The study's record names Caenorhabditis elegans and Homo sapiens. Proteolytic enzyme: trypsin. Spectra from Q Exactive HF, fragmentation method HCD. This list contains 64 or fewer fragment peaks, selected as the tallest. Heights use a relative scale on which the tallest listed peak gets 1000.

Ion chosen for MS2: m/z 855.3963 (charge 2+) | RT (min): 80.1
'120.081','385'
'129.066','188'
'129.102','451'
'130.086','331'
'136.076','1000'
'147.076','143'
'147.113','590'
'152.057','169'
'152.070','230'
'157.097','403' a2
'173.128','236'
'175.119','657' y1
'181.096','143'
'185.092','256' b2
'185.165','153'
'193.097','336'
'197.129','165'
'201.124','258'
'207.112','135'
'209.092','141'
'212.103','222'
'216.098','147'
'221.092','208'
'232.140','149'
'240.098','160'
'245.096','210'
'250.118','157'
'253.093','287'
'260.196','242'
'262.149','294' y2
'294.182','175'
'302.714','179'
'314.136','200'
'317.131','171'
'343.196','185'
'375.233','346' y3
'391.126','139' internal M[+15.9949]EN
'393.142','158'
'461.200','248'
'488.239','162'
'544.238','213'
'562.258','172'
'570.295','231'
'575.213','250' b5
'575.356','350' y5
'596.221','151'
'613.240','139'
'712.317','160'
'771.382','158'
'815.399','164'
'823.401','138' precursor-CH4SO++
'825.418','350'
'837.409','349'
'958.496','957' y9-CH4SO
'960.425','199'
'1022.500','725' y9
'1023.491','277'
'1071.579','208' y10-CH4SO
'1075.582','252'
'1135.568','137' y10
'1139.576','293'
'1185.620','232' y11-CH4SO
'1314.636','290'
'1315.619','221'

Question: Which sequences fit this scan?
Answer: SPM[+15.9949]ENIGM[+15.9949]QDSLLSR (confidence 0.98)

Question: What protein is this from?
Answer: DNA replication licensing factor MCM3 (mcm-3, Q9XVR7, Caenorhabditis elegans), residues 467 to 481.

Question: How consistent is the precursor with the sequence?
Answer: By calculation the m/z is 855.3953, which means an error of +1.2 ppm.